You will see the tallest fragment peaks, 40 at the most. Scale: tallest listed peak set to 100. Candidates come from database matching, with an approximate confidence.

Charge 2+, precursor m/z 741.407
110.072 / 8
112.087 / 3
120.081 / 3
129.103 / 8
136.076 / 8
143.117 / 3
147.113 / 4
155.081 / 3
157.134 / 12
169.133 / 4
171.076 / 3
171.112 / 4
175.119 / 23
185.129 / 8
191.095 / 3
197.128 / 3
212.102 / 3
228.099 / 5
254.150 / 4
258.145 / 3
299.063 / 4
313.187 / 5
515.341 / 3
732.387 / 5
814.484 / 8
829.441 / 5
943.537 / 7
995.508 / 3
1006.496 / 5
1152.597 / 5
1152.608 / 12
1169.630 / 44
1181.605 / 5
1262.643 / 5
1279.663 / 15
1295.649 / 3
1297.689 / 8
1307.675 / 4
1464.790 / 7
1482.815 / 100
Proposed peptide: AIQPEEGLEAIRR, secure, 99%
Modifications: none
Monoisotopic mass: 1480.7998 Da
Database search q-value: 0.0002
Protein: Phthiocerol/phenolphthiocerol synthesis polyketide synthase type I PpsE (ppsE3, A0ABY3ZBR3)
Position in protein: 1397-1409
Taxon: Streptomyces rimosus
Neutral mass: 1480.799 Da
Order not shown by the fragments: A1-I2, P4-E5, G7-E9, A10-R12
Fragment assignments:
110.072 / 8 "?"
112.087 / 3 "Imm-R-NH3"
120.081 / 3 "?"
129.103 / 8 "?"
136.076 / 8 "?"
143.117 / 3 "?"
147.113 / 4 "?"
155.081 / 3 "?"
157.134 / 12 "a(2)"
169.133 / 4 "?"
171.076 / 3 "?"
171.112 / 4 "?"
175.119 / 23 "y(1)"
185.129 / 8 "b(2)"
191.095 / 3 "?"
197.128 / 3 "?"
212.102 / 3 "?"
228.099 / 5 "?"
254.150 / 4 "?"
258.145 / 3 "?"
299.063 / 4 "?"
313.187 / 5 "b(3)"
515.341 / 3 "y(4)"
732.387 / 5 "?"
814.484 / 8 "y(7)"
829.441 / 5 "?"
943.537 / 7 "y(8)"
995.508 / 3 "?"
1006.496 / 5 "?"
1152.597 / 5 "y(10)-NH3"
1152.608 / 12 "?"
1169.630 / 44 "y(10)"
1181.605 / 5 "?"
1262.643 / 5 "?"
1279.663 / 15 "y(11)-H2O"
1295.649 / 3 "?"
1297.689 / 8 "y(11)"
1307.675 / 4 "b(12)"
1464.790 / 7 "?"
1482.815 / 100 "?"

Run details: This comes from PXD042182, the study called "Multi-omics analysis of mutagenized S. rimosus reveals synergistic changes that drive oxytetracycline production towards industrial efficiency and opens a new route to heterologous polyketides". Origin (species): Streptomyces rimosus subsp. rimosus. The sample: material: cells. The proteins underwent trypsin digestion. Mass spectrometer: Q Exactive HF. The peak lists were processed by MaxQuant, which moves fragments of known charge to their 1+ m/z.